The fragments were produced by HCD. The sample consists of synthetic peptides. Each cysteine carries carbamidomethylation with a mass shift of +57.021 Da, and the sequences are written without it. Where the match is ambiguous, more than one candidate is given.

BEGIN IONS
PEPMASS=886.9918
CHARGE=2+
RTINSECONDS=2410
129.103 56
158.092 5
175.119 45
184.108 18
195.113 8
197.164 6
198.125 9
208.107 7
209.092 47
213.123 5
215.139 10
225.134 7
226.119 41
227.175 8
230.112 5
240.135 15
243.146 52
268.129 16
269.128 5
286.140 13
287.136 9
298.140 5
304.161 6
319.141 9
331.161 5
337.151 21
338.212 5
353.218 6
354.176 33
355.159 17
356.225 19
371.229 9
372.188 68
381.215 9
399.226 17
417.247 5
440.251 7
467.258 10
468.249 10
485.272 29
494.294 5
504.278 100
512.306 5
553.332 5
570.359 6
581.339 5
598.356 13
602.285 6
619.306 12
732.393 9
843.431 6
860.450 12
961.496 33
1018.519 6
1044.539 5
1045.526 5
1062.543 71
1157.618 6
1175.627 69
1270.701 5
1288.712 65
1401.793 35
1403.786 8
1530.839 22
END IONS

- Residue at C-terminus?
  It is arginine (R).

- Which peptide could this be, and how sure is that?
  NKEILLTTQLDSLER (0.99)

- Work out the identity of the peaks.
  - 175.119: y1
- 304.161: y2
- 417.247: y3
- 504.278: y4
- 619.306: y5
- 732.393: y6
- 860.450: y7
- 961.496: y8
- 1062.543: y9
- 1175.627: y10
- 1288.712: y11
- 1401.793: y12
- 1530.839: y13
- 243.146: b2
- 372.188: b3
- 485.272: b4
- 598.356: b5
- 158.092: y1-NH3
- 287.136: y2-NH3
- 602.285: y5-NH3
- 1044.539: y9-H2O
- 1045.526: y9-NH3
- 1157.618: y10-H2O
- 1270.701: y11-H2O
- 225.134: b2-H2O
- 226.119: b2-NH3
- 354.176: b3-H2O
- 355.159: b3-NH3
- 467.258: b4-H2O
- 468.249: b4-NH3
- 570.359: a5
- 215.139: internal LT
- 227.175: internal IL
- 230.112: internal TQ
- 331.161: internal TTQ
- 353.218: internal KEI-H2O
- 371.229: internal KEI